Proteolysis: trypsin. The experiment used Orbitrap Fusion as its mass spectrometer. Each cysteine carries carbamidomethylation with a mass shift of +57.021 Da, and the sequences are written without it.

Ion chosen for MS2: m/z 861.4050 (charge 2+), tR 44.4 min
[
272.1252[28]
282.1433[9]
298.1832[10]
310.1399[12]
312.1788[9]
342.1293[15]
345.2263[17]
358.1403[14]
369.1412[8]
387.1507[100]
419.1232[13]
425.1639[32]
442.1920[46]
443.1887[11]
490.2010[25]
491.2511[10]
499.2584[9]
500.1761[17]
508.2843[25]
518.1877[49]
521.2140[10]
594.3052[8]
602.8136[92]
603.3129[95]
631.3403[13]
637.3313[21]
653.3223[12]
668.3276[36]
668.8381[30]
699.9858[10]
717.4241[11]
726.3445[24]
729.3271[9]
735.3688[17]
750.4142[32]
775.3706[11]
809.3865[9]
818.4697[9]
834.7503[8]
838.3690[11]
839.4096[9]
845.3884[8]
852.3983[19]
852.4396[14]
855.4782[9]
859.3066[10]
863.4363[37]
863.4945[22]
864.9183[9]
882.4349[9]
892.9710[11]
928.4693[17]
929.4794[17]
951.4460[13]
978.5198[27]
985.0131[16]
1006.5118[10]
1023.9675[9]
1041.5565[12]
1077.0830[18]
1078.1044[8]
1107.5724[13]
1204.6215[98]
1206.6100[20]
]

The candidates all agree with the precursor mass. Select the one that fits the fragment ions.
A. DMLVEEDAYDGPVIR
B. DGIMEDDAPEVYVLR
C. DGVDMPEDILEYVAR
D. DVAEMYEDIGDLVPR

The answer is C.

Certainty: 99%
Fragment ions:
* 272.1252 = b(3)
* 342.1293 = int PED
* 345.2263 = y(3)
* 358.1403 = int MPE
* 369.1412 = b(4)-H2O
* 387.1507 = b(4)
* 500.1761 = b(5)-H2O
* 508.2843 = y(4)
* 518.1877 = b(5)
* 594.3052 = y(10)-NH3²⁺
* 602.8136 = y(10)²⁺
* 603.3129 = y(10)²⁺ isotope
* 637.3313 = y(5)
* 668.3276 = y(11)²⁺
* 750.4142 = y(6)
* 775.3706 = y(13)²⁺
* 852.3983 = precursor-H2O²⁺
* 859.3066 = b(8)
* 863.4945 = y(7)
* 978.5198 = y(8)
* 1107.5724 = y(9)
* 1204.6215 = y(10)